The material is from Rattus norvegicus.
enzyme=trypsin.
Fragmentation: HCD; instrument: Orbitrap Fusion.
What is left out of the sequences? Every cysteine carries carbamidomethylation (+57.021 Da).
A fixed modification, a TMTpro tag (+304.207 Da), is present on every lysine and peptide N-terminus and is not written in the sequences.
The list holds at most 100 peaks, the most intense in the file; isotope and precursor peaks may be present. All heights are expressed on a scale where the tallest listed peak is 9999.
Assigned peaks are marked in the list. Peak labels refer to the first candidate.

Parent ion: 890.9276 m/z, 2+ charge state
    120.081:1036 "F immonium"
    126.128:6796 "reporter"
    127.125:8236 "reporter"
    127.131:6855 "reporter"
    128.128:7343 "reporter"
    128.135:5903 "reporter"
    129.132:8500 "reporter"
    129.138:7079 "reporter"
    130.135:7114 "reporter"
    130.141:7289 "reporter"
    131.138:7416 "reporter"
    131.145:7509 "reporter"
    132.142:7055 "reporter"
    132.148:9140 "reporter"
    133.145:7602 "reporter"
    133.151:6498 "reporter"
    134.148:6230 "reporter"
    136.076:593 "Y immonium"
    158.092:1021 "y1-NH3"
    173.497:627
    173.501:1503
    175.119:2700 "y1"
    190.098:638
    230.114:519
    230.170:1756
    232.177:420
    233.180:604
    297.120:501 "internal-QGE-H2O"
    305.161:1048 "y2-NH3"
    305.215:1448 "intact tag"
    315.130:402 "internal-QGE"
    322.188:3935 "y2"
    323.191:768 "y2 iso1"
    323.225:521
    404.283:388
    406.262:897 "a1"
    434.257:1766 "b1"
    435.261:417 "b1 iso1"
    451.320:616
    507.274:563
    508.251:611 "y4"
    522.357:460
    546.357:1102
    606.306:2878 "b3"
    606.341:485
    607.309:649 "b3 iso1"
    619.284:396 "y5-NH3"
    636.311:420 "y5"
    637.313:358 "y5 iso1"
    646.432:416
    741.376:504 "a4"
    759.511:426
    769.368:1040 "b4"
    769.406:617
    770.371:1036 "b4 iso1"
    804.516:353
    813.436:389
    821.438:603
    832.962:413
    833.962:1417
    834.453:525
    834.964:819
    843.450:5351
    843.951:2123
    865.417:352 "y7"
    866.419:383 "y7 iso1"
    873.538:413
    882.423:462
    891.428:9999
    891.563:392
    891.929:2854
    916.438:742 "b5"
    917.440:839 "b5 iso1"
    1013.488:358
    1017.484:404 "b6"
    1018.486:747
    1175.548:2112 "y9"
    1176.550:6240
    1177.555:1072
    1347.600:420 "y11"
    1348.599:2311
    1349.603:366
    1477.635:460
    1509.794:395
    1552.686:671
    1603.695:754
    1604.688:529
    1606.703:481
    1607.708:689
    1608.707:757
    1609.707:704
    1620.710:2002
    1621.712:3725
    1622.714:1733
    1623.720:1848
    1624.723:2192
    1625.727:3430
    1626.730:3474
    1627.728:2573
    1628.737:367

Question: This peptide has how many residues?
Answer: A total of 12 residues.

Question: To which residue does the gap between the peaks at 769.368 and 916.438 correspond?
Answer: They sit 147.070 apart, and that matches phenylalanine (F) (residue mass 147.068).

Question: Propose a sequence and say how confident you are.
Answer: EGDYFTQQGEFR (0.99)

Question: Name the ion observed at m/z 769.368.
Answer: The annotation at m/z 769.368 is b4, which stands for the first 4 residues (EGDY), charge 1+.